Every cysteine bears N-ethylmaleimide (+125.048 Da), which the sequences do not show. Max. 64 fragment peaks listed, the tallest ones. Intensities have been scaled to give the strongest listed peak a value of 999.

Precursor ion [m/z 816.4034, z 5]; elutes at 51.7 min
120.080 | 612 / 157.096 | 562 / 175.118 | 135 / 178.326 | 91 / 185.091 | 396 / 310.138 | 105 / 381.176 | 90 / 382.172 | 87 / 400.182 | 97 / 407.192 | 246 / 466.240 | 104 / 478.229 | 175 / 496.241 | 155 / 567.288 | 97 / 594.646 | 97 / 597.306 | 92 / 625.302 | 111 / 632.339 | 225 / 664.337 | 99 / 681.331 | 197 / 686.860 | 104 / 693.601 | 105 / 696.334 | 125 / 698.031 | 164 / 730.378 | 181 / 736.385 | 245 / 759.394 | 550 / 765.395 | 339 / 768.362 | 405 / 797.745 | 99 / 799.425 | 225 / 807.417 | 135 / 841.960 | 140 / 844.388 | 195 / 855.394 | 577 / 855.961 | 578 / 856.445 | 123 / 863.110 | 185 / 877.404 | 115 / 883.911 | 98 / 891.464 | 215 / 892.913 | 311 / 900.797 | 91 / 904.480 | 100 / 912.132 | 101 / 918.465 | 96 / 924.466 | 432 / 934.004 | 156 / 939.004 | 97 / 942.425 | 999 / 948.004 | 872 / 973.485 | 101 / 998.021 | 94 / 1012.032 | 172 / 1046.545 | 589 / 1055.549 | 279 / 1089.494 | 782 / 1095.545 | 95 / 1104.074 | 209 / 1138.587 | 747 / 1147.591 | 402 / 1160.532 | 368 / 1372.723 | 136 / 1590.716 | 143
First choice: SPPPLQHPRPQHPPSQIPSQSPPPDAFAFSSSNTYQR
Confidence: secure, 99%
Theoretical neutral mass: 4076.9882 Da; Precursor mass error: -1.8 ppm; Share of listed intensity explained: 69%; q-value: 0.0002; Neutral mass: 4076.981 Da
Peak identities:
- 175.118: y1+
- 466.240: y3+
- 567.288: y4+
- 681.331: y5+
- 768.362: y6+
- 855.394: y7+
- 942.425: y8+
- 1089.494: y9+
- 1160.532: y10+
- 1590.716: y14+
- 844.388: y15++
- 892.913: y16++
- 185.091: b2+
- 1372.723: b12+
- 686.860: b12++
- 891.464: b16++
- 594.646: b16+++
- 948.004: b17++
- 632.339: b17+++
- 1104.074: b20++
- 736.385: b20+++
- 1147.591: b21++
- 765.395: b21+++
- 797.745: b22+++
- 900.797: b25+++
- 924.466: b26+++
- 973.485: b27+++
- 883.911: y16-H2O++
- 939.004: b17-H2O++
- 1138.587: b21-H2O++
- 157.096: a2+
- 310.138: int PPD
- 381.176: int PPDA
- 400.182: int PSQS
- 407.192: int PPPD
- 478.229: int PPPDA
- 120.080: immonium F

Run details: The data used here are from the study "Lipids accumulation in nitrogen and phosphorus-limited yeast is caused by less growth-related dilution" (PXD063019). The study's record names Yarrowia lipolytica and Rhodotorula toruloides. Conditions of this sample: strain: IFO0880; material: cells; method: label-free data-dependent acquisition, Orbitrap Fusion Lumos. Digestion was done with trypsin. MS2 fragmentation method: HCD.